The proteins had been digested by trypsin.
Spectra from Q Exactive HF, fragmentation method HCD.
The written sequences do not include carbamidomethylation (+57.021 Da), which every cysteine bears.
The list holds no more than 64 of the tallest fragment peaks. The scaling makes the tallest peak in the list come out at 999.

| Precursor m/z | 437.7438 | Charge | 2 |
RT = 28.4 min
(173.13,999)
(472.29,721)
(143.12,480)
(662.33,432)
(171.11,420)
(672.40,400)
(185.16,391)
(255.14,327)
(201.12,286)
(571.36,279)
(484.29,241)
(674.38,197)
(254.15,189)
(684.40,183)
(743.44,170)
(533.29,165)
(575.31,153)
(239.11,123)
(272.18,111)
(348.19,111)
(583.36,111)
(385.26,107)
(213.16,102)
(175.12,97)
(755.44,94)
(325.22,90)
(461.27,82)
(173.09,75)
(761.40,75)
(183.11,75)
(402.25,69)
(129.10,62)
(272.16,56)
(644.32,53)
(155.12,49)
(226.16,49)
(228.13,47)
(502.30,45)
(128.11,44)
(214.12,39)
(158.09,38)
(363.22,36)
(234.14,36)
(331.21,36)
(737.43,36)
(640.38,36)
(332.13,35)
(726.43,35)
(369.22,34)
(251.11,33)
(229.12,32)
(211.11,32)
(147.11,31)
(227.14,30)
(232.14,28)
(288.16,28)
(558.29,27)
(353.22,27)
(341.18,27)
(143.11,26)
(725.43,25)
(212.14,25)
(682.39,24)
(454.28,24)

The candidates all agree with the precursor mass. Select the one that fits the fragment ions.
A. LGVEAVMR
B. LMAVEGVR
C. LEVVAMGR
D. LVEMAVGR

Option: D; peptide: LVEMAVGR. b and y ions matched in the spectrum: 3 for A, 3 for B, 4 for C and 8 for D.

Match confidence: 0.99
Peaks accounted for:
y6 662.33
a2 185.16
y5 533.29
b2 213.16
y1 175.12
y7 761.40
y4 402.25
y6-H2O 644.32
y1-NH3 158.09
y3 331.21
y2 232.14